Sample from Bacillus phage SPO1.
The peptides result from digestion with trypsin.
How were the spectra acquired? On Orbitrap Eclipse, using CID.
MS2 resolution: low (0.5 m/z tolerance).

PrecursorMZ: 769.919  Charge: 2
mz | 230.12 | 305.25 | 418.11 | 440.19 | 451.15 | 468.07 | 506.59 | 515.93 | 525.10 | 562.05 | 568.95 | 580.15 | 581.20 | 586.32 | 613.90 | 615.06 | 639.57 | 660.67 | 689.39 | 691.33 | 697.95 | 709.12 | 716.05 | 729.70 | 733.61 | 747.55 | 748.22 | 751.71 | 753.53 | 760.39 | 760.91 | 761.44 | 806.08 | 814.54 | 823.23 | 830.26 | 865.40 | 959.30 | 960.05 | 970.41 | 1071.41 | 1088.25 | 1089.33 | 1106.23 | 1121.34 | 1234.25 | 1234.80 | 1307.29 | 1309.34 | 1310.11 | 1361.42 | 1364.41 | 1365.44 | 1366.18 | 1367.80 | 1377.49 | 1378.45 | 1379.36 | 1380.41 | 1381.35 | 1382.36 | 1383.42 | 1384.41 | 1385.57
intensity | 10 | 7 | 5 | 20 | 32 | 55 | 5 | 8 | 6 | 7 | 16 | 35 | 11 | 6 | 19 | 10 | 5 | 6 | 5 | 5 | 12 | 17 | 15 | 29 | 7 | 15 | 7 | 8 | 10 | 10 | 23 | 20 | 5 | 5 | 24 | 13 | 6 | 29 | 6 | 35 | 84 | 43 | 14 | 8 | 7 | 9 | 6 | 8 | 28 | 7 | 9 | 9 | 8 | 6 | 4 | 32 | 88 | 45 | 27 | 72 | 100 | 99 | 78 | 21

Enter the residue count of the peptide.
A total of 7 residues.

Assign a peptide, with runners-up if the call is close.
(tmtpro)-YTFNEEK(tmtpro) (0.99)

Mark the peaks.
440.19 (a1), 451.15 (y1), 468.07 (b1), 580.15 (y2), 581.20 (y2 M+1), 691.33 (y3-H2O), 709.12 (y3), 760.91 (precursor-H2O^2+), 823.23 (y4), 830.26 (b4), 959.30 (b5), 970.41 (y5), 1071.41 (y6), 1088.25 (b6), 1089.33 (b6 M+1)